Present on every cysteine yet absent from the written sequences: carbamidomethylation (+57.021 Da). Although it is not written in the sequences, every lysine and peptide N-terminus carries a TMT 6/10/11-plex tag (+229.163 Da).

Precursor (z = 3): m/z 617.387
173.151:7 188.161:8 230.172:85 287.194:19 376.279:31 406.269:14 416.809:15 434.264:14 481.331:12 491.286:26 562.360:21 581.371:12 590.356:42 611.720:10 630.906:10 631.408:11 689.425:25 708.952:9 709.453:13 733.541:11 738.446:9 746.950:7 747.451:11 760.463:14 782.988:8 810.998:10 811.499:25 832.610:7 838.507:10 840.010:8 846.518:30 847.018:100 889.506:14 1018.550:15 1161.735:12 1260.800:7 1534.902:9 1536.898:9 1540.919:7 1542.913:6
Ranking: {"GFGVVAEEVKK": "high"}
Chemical formula: C77[13C]12H147N16[15N]3O22; Calculated monoisotopic mass: 1849.1282 Da; Intensity explained: 62%; Bonds covered: 10 of 10; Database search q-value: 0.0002; Protein's organism: Desulfitobacterium hafniense; Residues whose order the peaks leave open: none
Ions assigned:
173.151 7 none
188.161 8 none
230.172 85 cleaved tag
287.194 19 b1
376.279 31 y1
406.269 14 a2
416.809 15 y3^2
434.264 14 b2
481.331 12 y4^2
491.286 26 b3
562.360 21 a4
581.371 12 y6^2
590.356 42 b4
611.720 10 none
630.906 10 y7^2
631.408 11 y7^2 iso1
689.425 25 b5
708.952 9 y9^2
709.453 13 y9^2 iso1
733.541 11 y2
738.446 9 none
746.950 7 none
747.451 11 none
760.463 14 b6
782.988 8 none
810.998 10 none
811.499 25 none
832.610 7 y3
838.507 10 none
840.010 8 none
846.518 30 none
847.018 100 none
889.506 14 b7
1018.550 15 b8
1161.735 12 y6
1260.800 7 y7
1534.902 9 none
1536.898 9 none
1540.919 7 none
1542.913 6 none

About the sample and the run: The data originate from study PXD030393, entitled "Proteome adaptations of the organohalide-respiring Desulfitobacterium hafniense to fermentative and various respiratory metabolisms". Source species: Desulfitobacterium hafniense DCB-2. The sample: strain: DCB-2; material: cells; extract: OFF-Gel peptide fraction; fraction: 07. The digest was prepared with trypsin. Note that the data were acquired on Orbitrap Fusion Lumos with HCD fragmentation.